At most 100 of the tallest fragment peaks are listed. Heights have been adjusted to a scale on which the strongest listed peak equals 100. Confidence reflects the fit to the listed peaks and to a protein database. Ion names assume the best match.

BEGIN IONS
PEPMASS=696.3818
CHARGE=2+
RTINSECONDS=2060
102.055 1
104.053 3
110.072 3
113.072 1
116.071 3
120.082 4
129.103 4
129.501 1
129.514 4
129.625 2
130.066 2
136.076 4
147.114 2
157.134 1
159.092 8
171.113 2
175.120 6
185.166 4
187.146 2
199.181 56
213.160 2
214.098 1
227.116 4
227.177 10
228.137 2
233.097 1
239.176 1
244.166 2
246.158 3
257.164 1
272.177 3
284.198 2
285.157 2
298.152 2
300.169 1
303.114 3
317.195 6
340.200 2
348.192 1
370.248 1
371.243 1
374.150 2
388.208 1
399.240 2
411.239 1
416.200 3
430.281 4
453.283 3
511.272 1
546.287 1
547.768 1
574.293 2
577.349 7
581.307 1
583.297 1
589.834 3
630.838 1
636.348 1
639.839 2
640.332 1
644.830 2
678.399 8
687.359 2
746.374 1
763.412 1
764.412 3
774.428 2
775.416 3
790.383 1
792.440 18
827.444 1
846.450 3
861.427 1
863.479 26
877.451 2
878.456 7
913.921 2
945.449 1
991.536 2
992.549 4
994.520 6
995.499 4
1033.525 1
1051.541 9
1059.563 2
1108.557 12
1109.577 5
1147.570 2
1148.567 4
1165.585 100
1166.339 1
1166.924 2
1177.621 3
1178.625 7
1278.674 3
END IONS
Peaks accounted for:
  175.120 y1 +R
  246.158 y2 +A
  317.195 y3 +A
  430.281 y4 +L
  577.349 y5 +F
  678.399 y6 +T
  792.440 y7 +N
  863.479 y8 +A
  994.520 y9 +M
  1051.541 y10 +G
  1108.557 y11 +G
  1165.585 y12 +G
  583.297 y12^2+
  1278.674 y13 +I
  639.839 y13^2+
  227.177 b2 +LI
  284.198 b3 +G
  300.169 y3-NH3
  774.428 y7-H2O
  775.416 y7-NH3
  388.208 y7-NH3^2+
  846.450 y8-NH3
  1033.525 y10-H2O
  1147.570 y12-H2O
  1148.567 y12-NH3
  574.293 y12-H2O^2+
  630.838 y13-H2O^2+
  511.272 b6-H2O
  945.449 b10-NH3
  199.181 a2
  171.113 internal IG
  228.137 internal IGG
  285.157 internal IGGG
  303.114 internal GGGM
  374.150 internal GMAN
  104.053 immonium M
  120.082 immonium F
Likeliest peptide: LIGGGMANTFLAAR
Conf.: 0.99
Other candidates: nothing close
Mods: none | Cleavages seen: 13 of 13 | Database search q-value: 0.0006 | Precursor neutral mass: 1390.749 Da | Specificity: one end was not made by the enzyme | Stretches of unproven order: none

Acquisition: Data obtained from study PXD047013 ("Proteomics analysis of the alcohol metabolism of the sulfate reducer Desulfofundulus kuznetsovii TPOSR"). The analysed material came from Desulfofundulus sp. TPOSR. Digested with trypsin. Data were collected with HCD fragmentation on Orbitrap Exploris 480.